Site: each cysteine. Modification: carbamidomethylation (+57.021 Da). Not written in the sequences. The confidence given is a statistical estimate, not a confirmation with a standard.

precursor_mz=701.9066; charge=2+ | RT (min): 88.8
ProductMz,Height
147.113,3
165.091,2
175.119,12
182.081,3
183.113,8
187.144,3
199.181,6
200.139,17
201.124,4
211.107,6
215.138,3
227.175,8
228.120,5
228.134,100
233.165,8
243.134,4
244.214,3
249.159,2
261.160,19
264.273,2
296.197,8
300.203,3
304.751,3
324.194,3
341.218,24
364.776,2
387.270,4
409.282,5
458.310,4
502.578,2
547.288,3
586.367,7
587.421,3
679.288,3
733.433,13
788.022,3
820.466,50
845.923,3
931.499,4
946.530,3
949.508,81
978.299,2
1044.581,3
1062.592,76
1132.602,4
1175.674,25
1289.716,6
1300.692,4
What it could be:
  INILESFQALVR	very high, 99%
Mods: none | Source protein: small monomeric GTPase (EHI_154240, C4M588) | Species: Entamoeba histolytica | Measured neutral mass: 1401.799 Da | Order taken from the database: L10-V11
Fragment assignments:
175.119,y1
199.181,IL-CO internal
200.139,a2
211.107,b2-NH3
215.138,LE-CO internal
227.175,IL internal
228.134,b2
243.134,LE internal
324.194,b3-NH3
341.218,b3
387.270,y3
458.310,y4
586.367,y5
733.433,y6
820.466,y7
931.499,y8-H2O
949.508,y8
1044.581,y9-H2O
1062.592,y9
1175.674,y10
1289.716,y11

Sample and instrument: Organism of origin: Entamoeba histolytica HM-1:IMSS. Experimental condition: strain: HM-1:IMSS; material: trophozoites; genotype: HA-EhRacM overexpression; treatment: DSP crosslinking; medium: BIS medium; extract: anti-HA co-immunoprecipitation eluate. Digested with trypsin. The instrument used was Orbitrap Fusion Lumos.